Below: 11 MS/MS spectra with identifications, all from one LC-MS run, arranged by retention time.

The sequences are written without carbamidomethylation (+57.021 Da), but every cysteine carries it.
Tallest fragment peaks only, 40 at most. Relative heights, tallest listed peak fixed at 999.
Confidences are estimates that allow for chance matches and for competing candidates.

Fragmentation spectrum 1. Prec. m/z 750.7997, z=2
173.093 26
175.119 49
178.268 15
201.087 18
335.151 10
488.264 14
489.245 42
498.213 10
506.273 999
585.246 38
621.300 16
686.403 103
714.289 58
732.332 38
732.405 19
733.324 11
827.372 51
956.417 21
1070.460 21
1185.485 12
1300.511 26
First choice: AEDDNEIESYCR
Estimated confidence: high
Formula: C59H89N17O27S
Cleavages seen: 10 of 11
From protein: Probable transcriptional regulator protein, TetR family (RHE_PC00053, Q2K198)
Protein's organism: Rhizobium etli
Measured neutral mass: 1499.585 Da
Labelled peaks: 173.093: a2 | 175.119: y1 | 201.087: b2 | 335.151: y2 | 498.213: y3 | 585.246: y4 | 714.289: y5 | 827.372: y6 | 956.417: y7 | 1070.460: y8 | 1185.485: y9 | 1300.511: y10

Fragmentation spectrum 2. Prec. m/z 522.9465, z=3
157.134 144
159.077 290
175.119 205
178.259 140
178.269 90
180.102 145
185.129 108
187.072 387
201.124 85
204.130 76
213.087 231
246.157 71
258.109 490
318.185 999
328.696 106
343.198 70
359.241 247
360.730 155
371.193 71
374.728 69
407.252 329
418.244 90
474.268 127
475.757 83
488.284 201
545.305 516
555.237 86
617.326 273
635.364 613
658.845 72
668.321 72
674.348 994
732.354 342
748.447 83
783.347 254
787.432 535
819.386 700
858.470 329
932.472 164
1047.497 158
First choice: RLHLDISDEELAR
Estimated confidence: high
Formula: C66H111N21O23
Cleavages seen: 10 of 12
From protein: Dihydroxy-acid dehydratase protein (ilvDch2, Q2K5G0)
Protein's organism: Rhizobium etli
Measured neutral mass: 1565.818 Da
Labelled peaks: 157.134: internal LA-CO | 175.119: y1 | 185.129: internal LA | 201.124: internal IS | 204.130: b3++ | 246.157: y2 | 318.185: b5++ | 359.241: y3 | 374.728: b6++ | 407.252: b3 | 418.244: b7++ | 475.757: b8++ | 488.284: y4 | 617.326: y5 | 635.364: b5 | 732.354: y6 | 748.447: b6 | 819.386: y7 | 932.472: y8 | 1047.497: y9
Likely interfering peptide: DAALEADAIR, 2+, precursor 522.77. Ions: 187.072: b2 | 258.109: b3 | 371.193: b4 | 474.268: y4 | 545.305: y5 | 674.348: y6 | 787.432: y7 | 858.470: y8

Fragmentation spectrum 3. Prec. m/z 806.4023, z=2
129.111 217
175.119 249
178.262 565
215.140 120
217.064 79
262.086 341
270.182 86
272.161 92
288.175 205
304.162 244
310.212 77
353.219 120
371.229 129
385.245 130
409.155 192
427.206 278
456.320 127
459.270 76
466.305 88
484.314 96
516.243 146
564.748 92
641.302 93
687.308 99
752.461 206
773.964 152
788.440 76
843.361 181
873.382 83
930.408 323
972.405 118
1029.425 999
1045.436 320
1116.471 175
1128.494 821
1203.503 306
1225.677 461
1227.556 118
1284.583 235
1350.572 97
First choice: LTLGVVGESDVDHDR
Estimated confidence: high
Formula: C67H110N20O26
Cleavages seen: 10 of 14
From protein: Putative thiamine biosynthesis oxidoreductase ThiO (thiO, O34292)
Protein's organism: Rhizobium etli
Measured neutral mass: 1610.790 Da
Labelled peaks: 175.119: y1 | 215.140: b2 | 270.182: internal LGV | 272.161: internal TLG | 310.212: b3-H2O | 371.229: internal TLGV | 385.245: b4 | 427.206: y3 | 456.320: a5 | 466.305: b5-H2O | 484.314: b5 | 564.748: y10++ | 641.302: y5 | 843.361: y7 | 972.405: y8 | 1029.425: y9 | 1128.494: y10 | 1227.556: y11 | 1284.583: y12

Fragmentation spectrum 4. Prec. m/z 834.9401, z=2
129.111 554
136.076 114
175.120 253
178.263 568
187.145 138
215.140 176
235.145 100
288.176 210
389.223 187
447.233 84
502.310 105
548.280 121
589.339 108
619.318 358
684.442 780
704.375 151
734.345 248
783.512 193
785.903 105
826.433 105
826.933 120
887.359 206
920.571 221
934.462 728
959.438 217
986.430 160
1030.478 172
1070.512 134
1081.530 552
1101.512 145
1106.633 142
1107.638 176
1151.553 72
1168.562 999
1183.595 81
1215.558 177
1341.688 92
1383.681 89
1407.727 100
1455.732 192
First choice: VYNDAGEHVPVTVLR
Estimated confidence: fairly high
Formula: C74H117N21O23
Cleavages seen: 6 of 14
From protein: Large ribosomal subunit protein uL3 (rplC, Q2K9L6)
Protein's organism: Rhizobium etli
Measured neutral mass: 1667.866 Da
Labelled peaks: 136.076: Imm-Y | 175.120: y1 | 235.145: a2 | 589.339: y11++ | 684.442: y6 | 783.512: y7 | 826.433: prec-NH3++ | 826.933: prec-NH3++ isotope | 920.571: y8 | 1106.633: y10 | 1107.638: y10 isotope

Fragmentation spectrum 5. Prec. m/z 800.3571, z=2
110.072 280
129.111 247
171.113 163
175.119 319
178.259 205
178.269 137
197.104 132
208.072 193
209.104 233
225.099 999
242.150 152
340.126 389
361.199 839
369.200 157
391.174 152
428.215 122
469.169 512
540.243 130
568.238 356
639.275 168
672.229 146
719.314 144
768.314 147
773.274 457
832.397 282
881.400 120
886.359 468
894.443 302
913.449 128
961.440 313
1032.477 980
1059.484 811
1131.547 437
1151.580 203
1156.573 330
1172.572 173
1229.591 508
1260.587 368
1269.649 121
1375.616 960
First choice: SHDEVAEIENDWR
Estimated confidence: high
Formula: C67H98N20O26
Cleavages seen: 9 of 12
From protein: Electron transfer flavoprotein-ubiquinone oxidoreductase (etf, Q2KAM3)
Protein's organism: Rhizobium etli
Measured neutral mass: 1598.700 Da
Labelled peaks: 110.072: Imm-H | 171.113: internal VA | 175.119: y1 | 197.104: a2 | 225.099: b2 | 340.126: b3 | 361.199: y2 | 469.169: b4 | 540.243: a5 | 568.238: b5 | 639.275: b6 | 719.314: y5 | 768.314: b7 | 832.397: y6 | 881.400: b8 | 961.440: y7 | 1032.477: y8 | 1131.547: y9 | 1260.587: y10 | 1375.616: y11

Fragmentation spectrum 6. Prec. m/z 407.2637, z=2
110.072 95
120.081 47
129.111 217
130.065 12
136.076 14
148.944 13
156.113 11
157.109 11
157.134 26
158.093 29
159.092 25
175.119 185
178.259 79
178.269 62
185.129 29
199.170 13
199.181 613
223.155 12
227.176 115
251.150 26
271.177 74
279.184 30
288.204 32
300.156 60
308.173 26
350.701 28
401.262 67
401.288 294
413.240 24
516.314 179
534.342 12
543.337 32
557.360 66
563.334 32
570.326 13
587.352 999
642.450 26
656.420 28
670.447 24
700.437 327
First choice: LLADILR
Estimated confidence: fairly high
Lower-ranked matches: LLADLIR (very low)
Formula: C37H68N10O10
Cleavages seen: 6 of 6
From protein: DNA mismatch repair protein MutS (mutS, Q2KD76)
Protein's organism: Rhizobium etli
Measured neutral mass: 812.513 Da
Labelled peaks for the leading candidate: 157.109: y1-H2O | 157.134: internal LA-CO | 158.093: y1-NH3 | 175.119: y1 | 185.129: internal LA | 199.181: a2 | 227.176: b2 | 271.177: y2-NH3 | 288.204: y2 | 300.156: internal LAD | 401.288: y3 | 413.240: b4 | 516.314: y4 | 570.326: y5-NH3 | 587.352: y5 | 700.437: y6

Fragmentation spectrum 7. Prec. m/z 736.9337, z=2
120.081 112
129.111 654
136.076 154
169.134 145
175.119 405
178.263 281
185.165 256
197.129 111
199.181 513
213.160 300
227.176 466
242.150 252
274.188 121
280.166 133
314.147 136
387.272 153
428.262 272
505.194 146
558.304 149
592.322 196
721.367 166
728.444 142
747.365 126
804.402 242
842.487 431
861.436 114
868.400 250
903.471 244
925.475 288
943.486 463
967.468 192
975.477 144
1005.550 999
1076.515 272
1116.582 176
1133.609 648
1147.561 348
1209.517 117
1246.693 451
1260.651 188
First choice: LIIQYNNQVIVR
Estimated confidence: high
Formula: C67H113N19O18
Cleavages seen: 8 of 11
From protein: Outer membrane protein, OmpA family (RHE_CH02417, Q2K7J1)
Protein's organism: Rhizobium etli
Measured neutral mass: 1471.853 Da
Labelled peaks: 136.076: Imm-Y | 175.119: y1 | 185.165: internal VI-CO | 199.181: a2 | 213.160: internal VI | 227.176: b2 | 242.150: internal IQ | 274.188: y2 | 387.272: y3 | 728.444: y6 | 842.487: y7 | 1005.550: y8 | 1116.582: y9-NH3 | 1133.609: y9 | 1246.693: y10

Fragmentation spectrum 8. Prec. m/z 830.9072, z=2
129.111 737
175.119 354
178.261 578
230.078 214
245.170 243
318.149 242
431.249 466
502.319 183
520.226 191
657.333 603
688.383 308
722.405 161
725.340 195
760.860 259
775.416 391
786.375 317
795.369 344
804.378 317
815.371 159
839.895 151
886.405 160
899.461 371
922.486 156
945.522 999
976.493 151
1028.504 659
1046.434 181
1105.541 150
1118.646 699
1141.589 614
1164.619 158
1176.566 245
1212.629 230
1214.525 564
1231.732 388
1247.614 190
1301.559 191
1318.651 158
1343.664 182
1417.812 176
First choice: GLM[+15.9949]MAIELEPEAGGAR
Estimated confidence: high
Formula: C69H117N19O24S2
Cleavages seen: 8 of 15
From protein: ornithine aminotransferase (rocD, Q2K3I7)
Protein's organism: Rhizobium etli
Measured neutral mass: 1659.800 Da
Labelled peaks: 175.119: y1 | 318.149: b3 | 520.226: b5 | 657.333: y7 | 786.375: y8 | 899.461: y9 | 1028.504: y10 | 1141.589: y11 | 1212.629: y12 | 1343.664: y13
Likely interfering peptide: AVAHAAADAERDEAAASAVMLSPACASFDQYR, 4+, precursor 831.39. Ions: 815.371: y6 | 886.405: y7 | 1046.434: y8 | 1214.525: y10 | 1301.559: y11

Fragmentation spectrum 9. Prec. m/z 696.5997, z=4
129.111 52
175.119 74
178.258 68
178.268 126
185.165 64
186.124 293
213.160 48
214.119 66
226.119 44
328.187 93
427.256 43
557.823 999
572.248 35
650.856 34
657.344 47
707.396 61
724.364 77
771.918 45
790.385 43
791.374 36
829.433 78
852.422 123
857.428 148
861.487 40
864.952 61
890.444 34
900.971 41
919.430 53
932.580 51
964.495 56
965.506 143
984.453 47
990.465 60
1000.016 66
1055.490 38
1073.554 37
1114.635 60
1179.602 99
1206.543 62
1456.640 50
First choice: NVTADHFAGAAADEIADPRPYAEILR
Estimated confidence: high
Formula: C122H187N35O40
Cleavages seen: 14 of 25
From protein: Sulfite reductase (NADPH) protein (cysI, Q2K8U0)
Protein's organism: Rhizobium etli
Measured neutral mass: 2782.370 Da
Labelled peaks: 175.119: y1 | 186.124: a2 | 214.119: b2 | 427.256: internal AEIL | 557.823: y9++ | 650.856: y11++ | 707.396: y12++ | 771.918: y13++ | 829.433: y14++ | 857.428: y24+++ | 861.487: y7 | 864.952: y15++ | 890.444: y25+++ | 964.495: y18++ | 984.453: b10 | 1000.016: y19++ | 1055.490: b11 | 1073.554: y20++ | 1114.635: y9

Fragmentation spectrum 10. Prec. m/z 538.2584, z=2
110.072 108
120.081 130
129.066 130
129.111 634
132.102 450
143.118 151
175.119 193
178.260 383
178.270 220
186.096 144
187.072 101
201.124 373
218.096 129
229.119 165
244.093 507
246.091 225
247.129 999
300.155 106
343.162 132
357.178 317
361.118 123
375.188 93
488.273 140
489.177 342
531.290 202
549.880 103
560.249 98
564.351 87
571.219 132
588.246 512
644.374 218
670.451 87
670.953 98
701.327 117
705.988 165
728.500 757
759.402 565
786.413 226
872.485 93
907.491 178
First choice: NMDQVIGADI
Estimated confidence: high
Formula: C44H74N12O17S
Cleavages seen: 7 of 9
From protein: Serine acetyltransferase (cysE1, Q2K8Z7)
Protein's organism: Rhizobium etli
Measured neutral mass: 1074.502 Da
Labelled peaks: 132.102: y1 | 218.096: a2 | 229.119: y2-H2O | 244.093: internal GAD | 246.091: b2 | 247.129: y2 | 300.155: y3-H2O | 343.162: internal DQV | 357.178: y4-H2O | 361.118: b3 | 375.188: y4 | 488.273: y5 | 489.177: b4 | 560.249: a5 | 571.219: b5-NH3 | 588.246: b5 | 701.327: b6

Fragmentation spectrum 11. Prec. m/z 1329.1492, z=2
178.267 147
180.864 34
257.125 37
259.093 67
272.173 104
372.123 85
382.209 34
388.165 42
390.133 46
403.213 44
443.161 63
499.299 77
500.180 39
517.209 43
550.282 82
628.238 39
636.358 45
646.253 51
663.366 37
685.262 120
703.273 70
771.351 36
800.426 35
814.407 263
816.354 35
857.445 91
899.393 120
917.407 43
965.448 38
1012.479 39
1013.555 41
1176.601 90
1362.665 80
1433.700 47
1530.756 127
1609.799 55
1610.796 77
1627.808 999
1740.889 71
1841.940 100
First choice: EEMAGQGITLPPAGEYGVGHIFMPR
Estimated confidence: high
Formula: C118H181N31O35S2
Cleavages seen: 17 of 24
From protein: Glutamate synthase [NADPH] large chain (gltB, Q2K4B4)
Protein's organism: Rhizobium etli
Measured neutral mass: 2656.284 Da
Labelled peaks: 257.125: internal AGQ | 259.093: b2 | 272.173: y2 | 372.123: b3-H2O | 388.165: internal MAGQ | 390.133: b3 | 403.213: y3 | 443.161: b4-H2O | 500.180: b5-H2O | 550.282: y4 | 628.238: b6-H2O | 646.253: b6 | 663.366: y5 | 685.262: b7-H2O | 703.273: b7 | 800.426: y6 | 814.407: y15++ | 816.354: b8 | 857.445: y7 | 899.393: b9-H2O | 917.407: b9 | 1012.479: b10-H2O | 1176.601: y10 | 1362.665: y12 | 1433.700: y13 | 1530.756: y14 | 1609.799: y15-H2O | 1610.796: y15-NH3 | 1627.808: y15 | 1740.889: y16 | 1841.940: y17

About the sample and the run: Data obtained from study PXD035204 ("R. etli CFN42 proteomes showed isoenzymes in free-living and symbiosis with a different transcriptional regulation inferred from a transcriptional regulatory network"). Sampled organism(s): Rhizobium etli CFN 42. The sample: strain: CFN42; material: free-living cells; setting: free-living culture; time: 6 h growth; medium: minimal medium with ammonium chloride and succinate. Digestion of the proteins employed trypsin. The mass spectrometer used was LTQ, with HCD as the fragmentation method.